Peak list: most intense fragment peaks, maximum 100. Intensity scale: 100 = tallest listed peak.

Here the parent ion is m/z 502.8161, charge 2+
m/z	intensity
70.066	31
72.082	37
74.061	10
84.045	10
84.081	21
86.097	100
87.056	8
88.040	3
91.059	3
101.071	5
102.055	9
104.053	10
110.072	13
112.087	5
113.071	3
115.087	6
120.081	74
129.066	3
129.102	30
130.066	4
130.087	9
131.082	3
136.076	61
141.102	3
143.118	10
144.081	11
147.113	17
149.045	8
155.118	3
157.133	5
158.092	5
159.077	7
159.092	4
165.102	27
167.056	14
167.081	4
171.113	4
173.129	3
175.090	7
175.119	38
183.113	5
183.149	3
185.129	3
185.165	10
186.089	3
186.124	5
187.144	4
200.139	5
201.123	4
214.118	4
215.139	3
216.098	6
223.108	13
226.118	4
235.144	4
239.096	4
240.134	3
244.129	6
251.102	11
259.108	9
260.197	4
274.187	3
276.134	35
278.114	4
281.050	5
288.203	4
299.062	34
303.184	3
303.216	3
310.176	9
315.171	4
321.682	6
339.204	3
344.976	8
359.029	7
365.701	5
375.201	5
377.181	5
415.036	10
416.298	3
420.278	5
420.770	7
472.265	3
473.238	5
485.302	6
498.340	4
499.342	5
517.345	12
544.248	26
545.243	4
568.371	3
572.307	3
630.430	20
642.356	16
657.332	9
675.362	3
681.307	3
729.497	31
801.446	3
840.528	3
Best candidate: FQVITIKR 0.99
Explained intensity: 41%
Backbone bonds with an ion: 6 of 7
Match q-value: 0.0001
Precursor neutral mass: 1003.618 Da
Annotated peaks:
- 72.082: immonium V
- 74.061: immonium T
- 84.045: immonium Q-NH3
- 84.081: immonium K-NH3
- 86.097: immonium L/I
- 101.071: immonium Q
- 112.087: immonium R-NH3
- 120.081: immonium F
- 158.092: y1-NH3
- 175.119: y1
- 259.108: b2-NH3
- 276.134: b2
- 303.216: y2
- 375.201: b3
- 416.298: y3
- 420.278: y7-H2O 2+
- 420.770: y7-NH3 2+
- 517.345: y4
- 572.307: b5-NH3
- 630.430: y5
- 729.497: y6
- 840.528: y7-NH3

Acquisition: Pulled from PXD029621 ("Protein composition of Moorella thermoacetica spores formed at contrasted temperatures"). organism=Moorella thermoacetica ATCC 39073. Sample details: strain: ATCC 39073; material: spores; treatment: sporulation at 55 °C; medium: meat liver agar; extract: total spore protein extract. Proteins were proteolysed with trypsin. Instrument: Exactive Plus, HCD.